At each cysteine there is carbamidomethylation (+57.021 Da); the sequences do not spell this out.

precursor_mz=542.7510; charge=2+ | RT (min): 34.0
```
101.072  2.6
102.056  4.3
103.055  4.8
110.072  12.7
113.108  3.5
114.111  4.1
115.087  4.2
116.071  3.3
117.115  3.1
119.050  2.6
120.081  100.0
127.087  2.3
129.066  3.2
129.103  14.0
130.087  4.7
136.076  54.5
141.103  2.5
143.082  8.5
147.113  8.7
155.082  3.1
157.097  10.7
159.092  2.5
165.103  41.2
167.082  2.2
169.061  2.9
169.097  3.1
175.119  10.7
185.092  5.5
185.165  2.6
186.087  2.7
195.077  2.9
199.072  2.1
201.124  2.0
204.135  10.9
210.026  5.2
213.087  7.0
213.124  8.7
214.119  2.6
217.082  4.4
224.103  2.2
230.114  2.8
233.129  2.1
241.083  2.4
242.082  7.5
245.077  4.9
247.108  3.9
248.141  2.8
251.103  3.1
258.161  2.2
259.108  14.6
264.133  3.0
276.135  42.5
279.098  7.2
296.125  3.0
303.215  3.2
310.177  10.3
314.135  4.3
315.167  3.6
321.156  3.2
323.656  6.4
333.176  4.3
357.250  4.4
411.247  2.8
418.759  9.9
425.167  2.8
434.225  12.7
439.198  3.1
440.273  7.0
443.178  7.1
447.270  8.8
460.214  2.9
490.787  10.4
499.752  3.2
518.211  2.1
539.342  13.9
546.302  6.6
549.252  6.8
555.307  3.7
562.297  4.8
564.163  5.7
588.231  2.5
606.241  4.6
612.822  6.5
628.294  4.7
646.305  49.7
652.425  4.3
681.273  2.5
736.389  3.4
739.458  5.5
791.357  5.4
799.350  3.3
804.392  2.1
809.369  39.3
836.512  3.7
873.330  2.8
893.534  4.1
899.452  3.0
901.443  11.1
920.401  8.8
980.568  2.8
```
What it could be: {"FQYPDTEGK": "confident"}
Mods: none; Calculated monoisotopic mass: 1083.4873 Da; Bonds covered: 7 of 8; Source protein: Glycine dehydrogenase (decarboxylating), mitochondrial (GLDC, P23378); Position in protein: 264-272; Neutral mass: 1083.487 Da
Annotated peaks:
101.07,immonium Q
102.06,immonium E
120.08,immonium F
129.10,y1-H2O
130.09,y1-NH3
136.08,immonium Y
147.11,y1
185.09,PD-CO internal
199.07,DT-H2O internal
204.14,y2
213.09,PD internal
217.08,DT internal
248.14,a2
259.11,b2-NH3
276.14,b2
296.13,PDT-H2O internal
314.14,PDT internal
315.17,y3-H2O
323.66,y6 2+
333.18,y3
434.23,y4
439.20,b3
443.18,PDTE internal
460.21,y8-H2O 2+
549.25,y5
628.29,y6-H2O
646.31,y6
791.36,y7-H2O
809.37,y7
920.40,y8-NH3

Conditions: Species: Homo sapiens. Conditions of this sample: material: kidney tissue; method: LC-MS/MS, Q Exactive HF. The method of fragmentation was HCD.